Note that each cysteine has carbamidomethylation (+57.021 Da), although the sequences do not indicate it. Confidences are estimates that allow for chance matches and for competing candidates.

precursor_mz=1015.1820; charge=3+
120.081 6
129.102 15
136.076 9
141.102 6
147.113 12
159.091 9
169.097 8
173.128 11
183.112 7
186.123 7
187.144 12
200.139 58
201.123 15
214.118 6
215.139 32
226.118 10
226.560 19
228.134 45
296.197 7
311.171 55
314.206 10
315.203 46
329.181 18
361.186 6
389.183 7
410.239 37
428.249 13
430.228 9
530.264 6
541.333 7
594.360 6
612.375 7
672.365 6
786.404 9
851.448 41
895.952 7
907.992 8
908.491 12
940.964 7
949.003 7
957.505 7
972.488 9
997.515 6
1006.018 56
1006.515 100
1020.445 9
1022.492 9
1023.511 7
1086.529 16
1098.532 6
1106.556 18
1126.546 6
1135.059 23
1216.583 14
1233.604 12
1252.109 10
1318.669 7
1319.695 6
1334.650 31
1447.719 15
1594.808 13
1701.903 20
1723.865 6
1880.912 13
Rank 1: NITVLAYGPAYGTQFITFNWNNKDPAK
Reliability: almost certain, 99%
PTMs: none; Chemical formula: C142H207N35O40; Precursor error: +0.1 ppm; Backbone bonds with an ion: 20 of 26; Source protein: ABC-type dipeptide transport system, periplasmic component (Ferpe_1837, H9UEE5); Location: 291-317; Observed mass: 3042.524 Da; Peptide ends: one end was not made by the enzyme
Fragment matches:
120.081 6 immonium F
129.102 15 y1-H2O
136.076 9 immonium Y
141.102 6 internal PA-CO
147.113 12 y1
159.091 9 immonium W
169.097 8 internal PA
173.128 11 n/a
183.112 7 n/a
186.123 7 n/a
187.144 12 internal IT-CO
200.139 58 a2
201.123 15 y2-NH3
214.118 6 n/a
215.139 32 internal IT
226.118 10 internal GPA
226.560 19 n/a
228.134 45 b2
296.197 7 internal ITV-H2O
311.171 55 b3-H2O
314.206 10 internal ITV
315.203 46 y3
329.181 18 b3
361.186 6 n/a
389.183 7 internal AYGP
410.239 37 b4-H2O
428.249 13 b4
430.228 9 y4
530.264 6 n/a
541.333 7 b5
594.360 6 b6-H2O
612.375 7 b6
672.365 6 y6
786.404 9 y7
851.448 41 n/a
895.952 7 n/a
907.992 8 n/a
908.491 12 n/a
940.964 7 y16(2+)
949.003 7 n/a
957.505 7 n/a
972.488 9 y8
997.515 6 n/a
1006.018 56 n/a
1006.515 100 n/a
1020.445 9 n/a
1022.492 9 y17(2+)
1023.511 7 n/a
1086.529 16 y9
1098.532 6 n/a
1106.556 18 y19(2+)
1126.546 6 y20-NH3(2+)
1135.059 23 y20(2+)
1216.583 14 y21(2+)
1233.604 12 y10
1252.109 10 y22(2+)
1318.669 7 n/a
1319.695 6 n/a
1334.650 31 y11
1447.719 15 y12
1594.808 13 y13
1701.903 20 n/a
1723.865 6 n/a
1880.912 13 y16

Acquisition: Sample origin: Fervidobacterium pennivorans DSM 9078. Recorded for this sample: strain: DSM 9078; genome: CP003260. Proteolysis was carried out with trypsin. Measured on Orbitrap Exploris 480.